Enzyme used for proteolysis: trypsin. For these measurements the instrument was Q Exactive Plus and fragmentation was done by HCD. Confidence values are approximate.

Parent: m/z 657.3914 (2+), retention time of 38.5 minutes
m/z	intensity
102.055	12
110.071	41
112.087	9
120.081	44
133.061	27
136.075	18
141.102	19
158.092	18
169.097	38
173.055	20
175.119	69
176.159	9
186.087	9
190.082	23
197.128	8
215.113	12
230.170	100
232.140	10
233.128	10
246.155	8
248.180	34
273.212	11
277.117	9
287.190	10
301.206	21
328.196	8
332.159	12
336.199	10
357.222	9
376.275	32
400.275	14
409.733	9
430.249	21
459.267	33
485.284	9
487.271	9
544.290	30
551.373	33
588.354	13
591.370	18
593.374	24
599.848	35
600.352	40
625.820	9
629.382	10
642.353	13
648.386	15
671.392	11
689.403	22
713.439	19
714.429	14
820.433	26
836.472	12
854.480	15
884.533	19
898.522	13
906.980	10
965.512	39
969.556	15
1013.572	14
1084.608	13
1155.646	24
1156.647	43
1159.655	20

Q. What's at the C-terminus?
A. Arginine (R)

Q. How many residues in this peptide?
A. Number of residues: 11.

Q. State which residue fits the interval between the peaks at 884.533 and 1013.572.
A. They sit 129.039 apart, and that matches glutamate (E) (residue mass 129.043).

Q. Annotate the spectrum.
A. y1 +R = 175.119, y2 +G = 232.140, y7 = 714.429, y9 +GL = 884.533, y10 +E = 1013.572, b1 +[TMT6plex]-A = 301.206, b2 +E = 430.249, b3 +G = 487.271, b4 +L = 600.352, b5 +L = 713.439, b7 +GQ = 898.522, b8 +A = 969.556, y1-NH3 = 158.092, y2-NH3 = 215.113, y3-NH3 = 328.196, a1 = 273.212, parent-H2O(2+) = 648.386, immonium E = 102.055, immonium R-NH3 = 112.087, tag ion = 230.170

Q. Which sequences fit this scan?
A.
  [TMT6plex]-AEGLLGQALGR	very strong, 99%

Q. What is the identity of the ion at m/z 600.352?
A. The ion b4 gives the peak at m/z 600.352; it corresponds to the first 4 residues (AEGL), charge 1+.